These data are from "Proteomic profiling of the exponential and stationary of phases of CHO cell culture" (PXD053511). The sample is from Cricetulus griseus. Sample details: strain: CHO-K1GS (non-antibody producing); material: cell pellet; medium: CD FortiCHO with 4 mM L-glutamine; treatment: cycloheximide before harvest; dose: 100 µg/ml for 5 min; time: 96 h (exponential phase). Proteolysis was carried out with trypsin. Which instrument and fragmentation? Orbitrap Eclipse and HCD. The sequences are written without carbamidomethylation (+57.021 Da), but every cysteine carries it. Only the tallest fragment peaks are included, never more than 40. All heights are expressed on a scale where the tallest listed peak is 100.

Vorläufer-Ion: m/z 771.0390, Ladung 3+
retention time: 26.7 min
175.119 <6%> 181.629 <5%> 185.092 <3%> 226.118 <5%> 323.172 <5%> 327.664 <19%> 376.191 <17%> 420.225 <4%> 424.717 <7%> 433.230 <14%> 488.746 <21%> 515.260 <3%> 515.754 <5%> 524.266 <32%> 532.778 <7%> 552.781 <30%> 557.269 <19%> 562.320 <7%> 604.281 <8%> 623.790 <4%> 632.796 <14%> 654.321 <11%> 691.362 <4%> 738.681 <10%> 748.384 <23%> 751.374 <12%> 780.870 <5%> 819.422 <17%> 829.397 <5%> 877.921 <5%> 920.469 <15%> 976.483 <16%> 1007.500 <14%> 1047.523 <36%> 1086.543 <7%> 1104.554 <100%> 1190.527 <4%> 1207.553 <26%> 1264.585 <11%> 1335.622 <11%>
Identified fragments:
562.320	y_6
691.362	y_7 +E
748.384	y_8 +G
819.422	y_9 +A
920.469	y_10 +T
1007.500	y_11 +S
1104.554	y_12 +P
552.781	y_12 2+
1264.585	y_13 +C
632.796	y_13 2+
1335.622	y_14 +A
780.870	y_16 2+ +PQ
829.397	y_17 2+ +P
877.921	y_18 2+ +P
557.269	b_6
654.321	b_7 +P
327.664	b_7 2+
751.374	b_8 +P
376.191	b_8 2+
424.717	b_9 2+ +P
976.483	b_10 +Q
488.746	b_10 2+
1047.523	b_11 +A
524.266	b_11 2+
1207.553	b_12 +C
604.281	b_12 2+
1086.543	y_12-H2O
623.790	y_13-H2O 2+
515.260	b_11-H2O 2+
515.754	b_11-NH3 2+
1190.527	b_12-NH3
185.092	internal PS
226.118	internal PQ
323.172	internal PPQ
420.225	internal PPPQ
Peptide matches:
* KGEQGGPPPQACPSTAGEATSGVK | 99%
Modifications: only the fixed ones; Formula: C95H155N29O36S; Error: +1.8 ppm; Bond coverage: 13 of 23; Protein's organism: Cricetulus griseus; Neutral mass: 2310.095 Da; Order taken from the database: K1-G6, A19-K24